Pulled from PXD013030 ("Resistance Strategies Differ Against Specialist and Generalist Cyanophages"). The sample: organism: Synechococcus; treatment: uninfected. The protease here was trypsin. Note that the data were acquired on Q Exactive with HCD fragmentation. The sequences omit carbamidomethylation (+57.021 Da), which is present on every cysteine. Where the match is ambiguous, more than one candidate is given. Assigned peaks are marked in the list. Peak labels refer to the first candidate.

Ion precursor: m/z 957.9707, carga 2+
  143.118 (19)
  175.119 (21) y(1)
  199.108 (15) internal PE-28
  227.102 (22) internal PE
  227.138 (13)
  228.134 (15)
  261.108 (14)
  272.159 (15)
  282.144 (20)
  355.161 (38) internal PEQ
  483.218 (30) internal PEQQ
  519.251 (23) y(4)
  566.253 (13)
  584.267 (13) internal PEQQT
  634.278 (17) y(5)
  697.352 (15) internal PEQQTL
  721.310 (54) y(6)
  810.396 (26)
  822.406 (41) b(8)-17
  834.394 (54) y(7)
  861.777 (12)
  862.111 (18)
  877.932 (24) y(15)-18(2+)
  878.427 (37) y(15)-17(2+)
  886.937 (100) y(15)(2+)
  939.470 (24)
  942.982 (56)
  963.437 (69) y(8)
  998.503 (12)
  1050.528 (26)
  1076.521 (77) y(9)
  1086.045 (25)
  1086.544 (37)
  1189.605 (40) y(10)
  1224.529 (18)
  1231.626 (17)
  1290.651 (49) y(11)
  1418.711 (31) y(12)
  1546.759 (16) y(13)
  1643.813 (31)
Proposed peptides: {"AAPEQQTLLELSDTNER": 0.99}
PTMs: none; Molecular formula: C79H131N23O32; Mass error: -3.2 ppm; Bond coverage: 12 of 16; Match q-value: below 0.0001; Observed mass: 1913.927 Da; Order taken from the database: P3-E4, T14-E16